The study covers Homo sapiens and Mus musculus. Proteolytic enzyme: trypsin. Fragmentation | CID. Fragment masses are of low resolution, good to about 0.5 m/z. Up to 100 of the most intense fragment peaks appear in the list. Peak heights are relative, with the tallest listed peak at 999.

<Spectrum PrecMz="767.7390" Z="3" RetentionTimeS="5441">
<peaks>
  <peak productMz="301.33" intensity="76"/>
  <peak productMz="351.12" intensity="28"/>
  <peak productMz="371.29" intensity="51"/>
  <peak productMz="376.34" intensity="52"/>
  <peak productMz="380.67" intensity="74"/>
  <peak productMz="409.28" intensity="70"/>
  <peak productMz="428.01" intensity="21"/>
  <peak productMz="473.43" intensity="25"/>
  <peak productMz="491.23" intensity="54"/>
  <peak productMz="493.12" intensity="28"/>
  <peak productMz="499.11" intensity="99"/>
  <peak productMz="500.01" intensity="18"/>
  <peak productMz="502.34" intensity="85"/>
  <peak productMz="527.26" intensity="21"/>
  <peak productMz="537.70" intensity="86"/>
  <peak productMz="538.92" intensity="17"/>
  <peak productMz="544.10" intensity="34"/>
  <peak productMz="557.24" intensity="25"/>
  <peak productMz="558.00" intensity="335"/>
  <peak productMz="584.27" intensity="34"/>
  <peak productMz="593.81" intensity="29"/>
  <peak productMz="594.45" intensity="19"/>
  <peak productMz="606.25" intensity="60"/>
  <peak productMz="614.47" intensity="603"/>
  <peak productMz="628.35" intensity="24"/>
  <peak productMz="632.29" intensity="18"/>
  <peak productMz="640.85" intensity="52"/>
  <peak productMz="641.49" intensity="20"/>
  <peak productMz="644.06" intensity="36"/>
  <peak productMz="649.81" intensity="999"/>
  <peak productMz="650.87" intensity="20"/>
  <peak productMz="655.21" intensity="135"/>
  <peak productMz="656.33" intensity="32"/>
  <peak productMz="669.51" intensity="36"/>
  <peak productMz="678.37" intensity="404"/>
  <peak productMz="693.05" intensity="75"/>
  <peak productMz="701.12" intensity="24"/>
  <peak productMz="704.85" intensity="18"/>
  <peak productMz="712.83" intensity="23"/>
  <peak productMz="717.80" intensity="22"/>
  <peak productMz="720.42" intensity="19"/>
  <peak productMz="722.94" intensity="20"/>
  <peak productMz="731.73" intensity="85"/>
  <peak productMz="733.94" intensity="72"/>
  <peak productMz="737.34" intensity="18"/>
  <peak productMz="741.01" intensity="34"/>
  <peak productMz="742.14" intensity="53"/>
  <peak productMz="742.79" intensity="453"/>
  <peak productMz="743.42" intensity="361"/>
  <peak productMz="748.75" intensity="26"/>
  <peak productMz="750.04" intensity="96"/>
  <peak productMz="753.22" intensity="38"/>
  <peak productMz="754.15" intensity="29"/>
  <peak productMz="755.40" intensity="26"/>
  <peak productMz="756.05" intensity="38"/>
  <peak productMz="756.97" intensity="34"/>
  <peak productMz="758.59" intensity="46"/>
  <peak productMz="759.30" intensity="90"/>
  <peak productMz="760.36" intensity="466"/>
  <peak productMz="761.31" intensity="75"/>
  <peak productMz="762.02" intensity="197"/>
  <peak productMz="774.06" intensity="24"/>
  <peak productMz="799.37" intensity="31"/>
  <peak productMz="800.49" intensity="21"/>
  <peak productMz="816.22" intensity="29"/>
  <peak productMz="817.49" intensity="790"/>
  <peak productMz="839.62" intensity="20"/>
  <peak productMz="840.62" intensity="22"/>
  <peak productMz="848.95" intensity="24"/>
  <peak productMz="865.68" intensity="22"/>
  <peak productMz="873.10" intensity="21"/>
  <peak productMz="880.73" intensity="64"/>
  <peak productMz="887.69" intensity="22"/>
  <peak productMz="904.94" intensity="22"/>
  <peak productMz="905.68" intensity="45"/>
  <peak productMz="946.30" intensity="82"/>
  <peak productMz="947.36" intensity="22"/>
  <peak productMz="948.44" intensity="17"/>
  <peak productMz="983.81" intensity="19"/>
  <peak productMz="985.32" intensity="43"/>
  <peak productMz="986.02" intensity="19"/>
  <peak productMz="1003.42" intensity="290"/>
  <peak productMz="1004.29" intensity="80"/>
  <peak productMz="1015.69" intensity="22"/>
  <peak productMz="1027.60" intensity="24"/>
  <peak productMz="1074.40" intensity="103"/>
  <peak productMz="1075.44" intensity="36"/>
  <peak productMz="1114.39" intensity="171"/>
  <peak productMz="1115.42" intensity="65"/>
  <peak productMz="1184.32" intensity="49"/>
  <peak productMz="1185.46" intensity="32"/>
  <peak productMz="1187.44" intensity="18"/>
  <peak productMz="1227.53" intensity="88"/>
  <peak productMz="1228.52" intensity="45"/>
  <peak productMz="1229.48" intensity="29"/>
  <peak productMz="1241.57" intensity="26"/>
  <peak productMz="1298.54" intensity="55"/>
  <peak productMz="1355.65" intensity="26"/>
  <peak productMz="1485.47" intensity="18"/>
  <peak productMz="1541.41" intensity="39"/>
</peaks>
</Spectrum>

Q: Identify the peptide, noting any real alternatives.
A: [+229.1629]-APTGVDSTGVIAGEGPGDDK[+229.1629], probability 99%

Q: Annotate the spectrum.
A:
491.23 → y2
499.11 → b3
500.01 → b3 13C
502.34 → y8^2+
537.70 → y9^2+
558.00 → b10^2+
606.25 → y3
614.47 → b11^2+
649.81 → b12^2+
655.21 → b5
656.33 → b5 13C
678.37 → b13^2+
722.94 → y13^2+
742.79 → b14^2+
760.36 → y5
761.31 → y5 13C
799.37 → y6-H2O
817.49 → y6
946.30 → y7
947.36 → y7 13C
985.32 → y8-H2O
1003.42 → y8
1004.29 → y8 13C
1074.40 → y9
1075.44 → y9 13C
1114.39 → b10
1115.42 → b10 13C
1187.44 → y10
1227.53 → b11
1228.52 → b11 13C
1298.54 → b12
1355.65 → b13